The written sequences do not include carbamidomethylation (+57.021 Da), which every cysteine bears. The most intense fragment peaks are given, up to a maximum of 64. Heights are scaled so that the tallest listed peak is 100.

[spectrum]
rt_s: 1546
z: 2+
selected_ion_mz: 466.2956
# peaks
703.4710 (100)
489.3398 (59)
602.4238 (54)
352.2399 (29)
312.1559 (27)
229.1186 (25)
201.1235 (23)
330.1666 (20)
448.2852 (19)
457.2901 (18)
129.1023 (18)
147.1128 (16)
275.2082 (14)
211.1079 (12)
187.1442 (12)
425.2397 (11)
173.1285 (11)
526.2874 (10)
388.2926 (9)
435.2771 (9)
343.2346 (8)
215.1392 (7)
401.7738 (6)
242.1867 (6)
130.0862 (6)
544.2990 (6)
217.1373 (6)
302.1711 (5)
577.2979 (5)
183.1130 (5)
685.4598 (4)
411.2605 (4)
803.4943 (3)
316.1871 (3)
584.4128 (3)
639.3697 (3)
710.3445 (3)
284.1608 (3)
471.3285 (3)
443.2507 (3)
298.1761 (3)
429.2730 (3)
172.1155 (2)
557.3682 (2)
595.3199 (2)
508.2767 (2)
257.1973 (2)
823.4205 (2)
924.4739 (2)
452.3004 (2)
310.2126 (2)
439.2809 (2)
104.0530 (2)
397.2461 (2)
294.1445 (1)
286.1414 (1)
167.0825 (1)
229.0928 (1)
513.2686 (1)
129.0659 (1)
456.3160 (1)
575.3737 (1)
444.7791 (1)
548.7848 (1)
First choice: [+27.9949]-TVTITLKK (fairly confident)
PTMs: formylation on the N-terminus
Monoisotopic mass: 930.5750 Da
Mass error: +1.8 ppm
Protein match: Periplasmic oligopeptide-binding protein (oppA, A0A0D8FXN5)
Position in protein: 126-133
Assignments: y1-H2O = 129.1023; y1-NH3 = 130.0862; y1 = 147.1128; int. TI-CO = 187.1442; a2 = 201.1235; b2-H2O = 211.1079; int. TI = 215.1392; b2 = 229.1186; int. LK = 242.1867; y2-H2O = 257.1973; y2 = 275.2082; int. TIT-H2O = 298.1761; a3 = 302.1711; b3-H2O = 312.1559; int. TIT = 316.1871; b3 = 330.1666; y6-H2O^2+ = 343.2346; y6^2+ = 352.2399; y3 = 388.2926; y7^2+ = 401.7738; b4-H2O = 425.2397; int. TITL = 429.2730; b4 = 443.2507; int. ITLK = 456.3160; precursor-H2O^2+ = 457.2901; y4-H2O = 471.3285; y4 = 489.3398; b5-H2O = 526.2874; b5 = 544.2990; y5-H2O = 584.4128; y5 = 602.4238; b6-H2O = 639.3697; y6-H2O = 685.4598; y6 = 703.4710

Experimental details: Sampled organism(s): Ferrimicrobium acidiphilum DSM 19497. The sample: strain: DSM 19497; material: cells. Peptides were generated by digestion with trypsin. Mass spectrometer: Orbitrap Fusion. Fragmentation method: HCD.